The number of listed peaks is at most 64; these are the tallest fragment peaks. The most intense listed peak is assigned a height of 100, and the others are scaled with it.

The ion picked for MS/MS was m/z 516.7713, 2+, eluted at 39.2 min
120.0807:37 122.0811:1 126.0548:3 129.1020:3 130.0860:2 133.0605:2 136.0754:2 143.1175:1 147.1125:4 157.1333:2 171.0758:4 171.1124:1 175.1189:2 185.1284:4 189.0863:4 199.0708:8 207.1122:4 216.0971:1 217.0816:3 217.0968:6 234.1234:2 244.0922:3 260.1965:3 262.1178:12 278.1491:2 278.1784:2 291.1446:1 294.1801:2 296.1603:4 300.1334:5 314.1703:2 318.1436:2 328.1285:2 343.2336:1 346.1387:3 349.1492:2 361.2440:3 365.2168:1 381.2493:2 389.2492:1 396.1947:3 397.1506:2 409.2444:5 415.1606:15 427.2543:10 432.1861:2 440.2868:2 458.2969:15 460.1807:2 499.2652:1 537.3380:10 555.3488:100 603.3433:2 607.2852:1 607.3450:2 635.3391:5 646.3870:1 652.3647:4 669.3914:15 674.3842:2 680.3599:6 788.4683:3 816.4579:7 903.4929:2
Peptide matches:
1. ESFNPPTLK, probability 99%
PTMs: none
Formula: C47H73N11O15
Precursor mass error: -0.7 ppm
Share of listed intensity explained: 70%
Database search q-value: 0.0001
Protein's organism: Staphylococcus aureus
Precursor neutral mass: 1031.528 Da
Order taken from the database: none
Explained peaks: 147.1125: y1, 260.1965: y2, 361.2440: y3, 458.2969: y4, 555.3488: y5, 278.1784: y5^2, 669.3914: y6, 816.4579: y7, 903.4929: y8, 217.0816: b2, 129.1020: y1-H2O, 130.0860: y1-NH3, 343.2336: y3-H2O, 440.2868: y4-H2O, 537.3380: y5-H2O, 652.3647: y6-NH3, 199.0708: b2-H2O, 346.1387: b3-H2O, 460.1807: b4-H2O, 189.0863: a2, 234.1234: internal FN-CO, 262.1178: internal FN, 278.1491: internal PPT-H2O, 296.1603: internal PPT, 349.1492: internal SFN, 409.2444: internal PPTL, 120.0807: imm F

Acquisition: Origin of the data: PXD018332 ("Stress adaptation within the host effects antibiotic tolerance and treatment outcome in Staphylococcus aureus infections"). Sample source (organism): Staphylococcus aureus. Experimental condition: extract: insoluble protein fraction, trypsin digest. The digesting enzyme was trypsin. Spectrometer: Q Exactive.